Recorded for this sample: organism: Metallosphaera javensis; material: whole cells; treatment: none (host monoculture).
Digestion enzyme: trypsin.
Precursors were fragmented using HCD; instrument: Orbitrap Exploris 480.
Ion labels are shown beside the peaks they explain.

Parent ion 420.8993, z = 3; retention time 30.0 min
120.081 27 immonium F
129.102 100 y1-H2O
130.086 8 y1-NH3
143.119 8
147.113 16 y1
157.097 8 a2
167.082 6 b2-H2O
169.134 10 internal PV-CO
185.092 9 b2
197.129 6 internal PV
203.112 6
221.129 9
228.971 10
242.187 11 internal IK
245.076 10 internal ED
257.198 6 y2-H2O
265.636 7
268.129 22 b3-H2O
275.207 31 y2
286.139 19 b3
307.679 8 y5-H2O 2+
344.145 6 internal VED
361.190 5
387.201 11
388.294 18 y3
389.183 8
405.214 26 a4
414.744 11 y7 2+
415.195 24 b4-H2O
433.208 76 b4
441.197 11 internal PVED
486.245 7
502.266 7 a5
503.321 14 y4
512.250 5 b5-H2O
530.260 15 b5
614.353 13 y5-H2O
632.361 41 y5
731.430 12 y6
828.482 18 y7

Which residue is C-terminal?
Lysine (K)

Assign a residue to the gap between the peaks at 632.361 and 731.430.
The gap equals 99.069 and corresponds to valine (V), which has a residue mass of 99.068.

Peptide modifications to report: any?
Negative.

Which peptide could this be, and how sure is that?
PSTFPVEDIKK
Certainty: 99%

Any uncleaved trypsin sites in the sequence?
1, namely after K10.